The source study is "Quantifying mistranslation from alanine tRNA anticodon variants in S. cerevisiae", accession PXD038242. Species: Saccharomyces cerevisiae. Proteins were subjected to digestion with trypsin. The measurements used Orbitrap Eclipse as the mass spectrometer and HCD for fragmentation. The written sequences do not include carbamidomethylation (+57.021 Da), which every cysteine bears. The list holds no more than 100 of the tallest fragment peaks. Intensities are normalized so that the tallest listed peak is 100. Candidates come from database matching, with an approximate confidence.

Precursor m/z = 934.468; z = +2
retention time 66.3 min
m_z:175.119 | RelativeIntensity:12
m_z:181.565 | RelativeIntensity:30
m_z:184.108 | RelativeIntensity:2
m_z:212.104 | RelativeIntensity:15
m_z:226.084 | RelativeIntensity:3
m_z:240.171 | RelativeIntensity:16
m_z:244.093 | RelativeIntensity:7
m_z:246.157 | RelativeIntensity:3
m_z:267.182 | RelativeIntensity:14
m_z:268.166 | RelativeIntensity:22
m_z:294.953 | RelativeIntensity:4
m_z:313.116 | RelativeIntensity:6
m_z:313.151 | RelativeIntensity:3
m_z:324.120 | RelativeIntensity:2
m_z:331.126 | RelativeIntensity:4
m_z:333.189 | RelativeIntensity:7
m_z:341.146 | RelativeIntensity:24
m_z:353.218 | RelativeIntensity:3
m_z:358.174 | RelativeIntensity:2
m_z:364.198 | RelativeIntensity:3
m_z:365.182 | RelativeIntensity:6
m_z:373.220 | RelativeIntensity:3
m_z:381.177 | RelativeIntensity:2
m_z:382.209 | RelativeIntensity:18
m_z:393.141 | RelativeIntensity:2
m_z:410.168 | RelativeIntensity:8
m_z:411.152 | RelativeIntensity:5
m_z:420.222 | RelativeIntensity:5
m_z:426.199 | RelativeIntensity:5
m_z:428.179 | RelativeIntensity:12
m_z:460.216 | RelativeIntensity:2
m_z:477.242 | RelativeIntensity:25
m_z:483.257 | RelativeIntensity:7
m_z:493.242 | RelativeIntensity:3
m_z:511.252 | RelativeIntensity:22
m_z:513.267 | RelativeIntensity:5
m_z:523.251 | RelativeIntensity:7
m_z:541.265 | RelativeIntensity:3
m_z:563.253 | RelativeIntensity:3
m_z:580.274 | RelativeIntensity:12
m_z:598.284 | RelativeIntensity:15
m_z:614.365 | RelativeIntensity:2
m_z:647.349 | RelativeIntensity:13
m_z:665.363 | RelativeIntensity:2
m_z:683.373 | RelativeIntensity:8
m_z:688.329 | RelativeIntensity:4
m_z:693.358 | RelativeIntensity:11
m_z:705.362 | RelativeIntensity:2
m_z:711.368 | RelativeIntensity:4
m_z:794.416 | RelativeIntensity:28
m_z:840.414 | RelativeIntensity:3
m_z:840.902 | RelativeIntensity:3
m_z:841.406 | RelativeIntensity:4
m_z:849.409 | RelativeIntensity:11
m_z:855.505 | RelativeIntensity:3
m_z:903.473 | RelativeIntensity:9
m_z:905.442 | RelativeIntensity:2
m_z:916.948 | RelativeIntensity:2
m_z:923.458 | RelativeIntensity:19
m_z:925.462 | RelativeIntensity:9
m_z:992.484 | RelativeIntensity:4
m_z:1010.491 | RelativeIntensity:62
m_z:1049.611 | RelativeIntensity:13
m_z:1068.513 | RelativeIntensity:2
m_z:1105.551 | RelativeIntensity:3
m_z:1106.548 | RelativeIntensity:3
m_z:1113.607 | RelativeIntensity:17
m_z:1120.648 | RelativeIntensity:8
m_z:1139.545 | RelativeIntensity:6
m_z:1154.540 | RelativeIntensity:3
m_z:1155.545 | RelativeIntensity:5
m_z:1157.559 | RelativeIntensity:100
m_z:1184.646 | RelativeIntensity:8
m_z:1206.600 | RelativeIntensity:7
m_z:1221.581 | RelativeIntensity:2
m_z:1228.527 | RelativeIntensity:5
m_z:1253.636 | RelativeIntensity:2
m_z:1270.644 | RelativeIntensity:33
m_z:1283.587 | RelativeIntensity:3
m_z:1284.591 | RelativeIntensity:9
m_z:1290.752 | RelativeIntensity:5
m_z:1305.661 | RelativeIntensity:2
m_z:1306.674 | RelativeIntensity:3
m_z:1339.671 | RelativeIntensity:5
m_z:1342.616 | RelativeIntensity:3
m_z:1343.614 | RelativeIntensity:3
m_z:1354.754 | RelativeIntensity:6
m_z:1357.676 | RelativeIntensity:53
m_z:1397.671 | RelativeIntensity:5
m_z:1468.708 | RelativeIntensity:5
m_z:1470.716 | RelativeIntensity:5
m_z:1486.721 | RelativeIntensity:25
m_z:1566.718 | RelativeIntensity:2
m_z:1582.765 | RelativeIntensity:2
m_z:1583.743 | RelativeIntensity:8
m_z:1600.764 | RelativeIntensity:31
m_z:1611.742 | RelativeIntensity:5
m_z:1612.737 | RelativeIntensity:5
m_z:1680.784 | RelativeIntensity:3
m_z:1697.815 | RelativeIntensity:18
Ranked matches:
- K[Acetyl]PNESIFSEFK[Acetyl]GSSAR - 90%
Elemental formula: C82H126N22O28
Matched intensity: 74%
Protein match: 2-oxoglutarate dehydrogenase, mitochondrial (KGD1, P20967)
Location: 318-333
Neutral mass: 1866.921 Da
Order taken from the database: none
Identified fragments:
- y1, 175.12
- y2, 246.16
- y3, 333.19
- y4, 420.22
- y5, 477.24
- y6, 647.35
- y7, 794.42
- y8, 923.46
- y9, 1010.49
- y10, 1157.56
- y11, 1270.64
- y12, 1357.68
- y13, 1486.72
- y14, 1600.76
- y15, 1697.82
- y15++, 849.41
- b2, 268.17
- b3, 382.21
- b4, 511.25
- b5, 598.28
- b6, 711.37
- b10, 1221.58
- y5-NH3, 460.22
- y8-H2O, 905.44
- y9-H2O, 992.48
- y10-H2O, 1139.55
- y12-H2O, 1339.67
- y13-H2O, 1468.71
- y14-H2O, 1582.77
- y14-NH3, 1583.74
- y15-NH3, 1680.78
- y15-NH3++, 840.90
- b3-H2O, 364.20
- b3-NH3, 365.18
- b4-H2O, 493.24
- b5-H2O, 580.27
- b6-H2O, 693.36
- b7-NH3, 841.41
- a2, 240.17
- a4, 483.26
- a6, 683.37
- precursor-H2O++, 925.46
- int. PN-CO, 184.11
- int. PN, 212.10
- int. NE-H2O, 226.08
- int. NE, 244.09
- int. NES-H2O, 313.12
- int. NES, 331.13
- int. PNE, 341.15
- int. PNES, 428.18
- int. PNESI, 541.27
- int. PNESIF, 688.33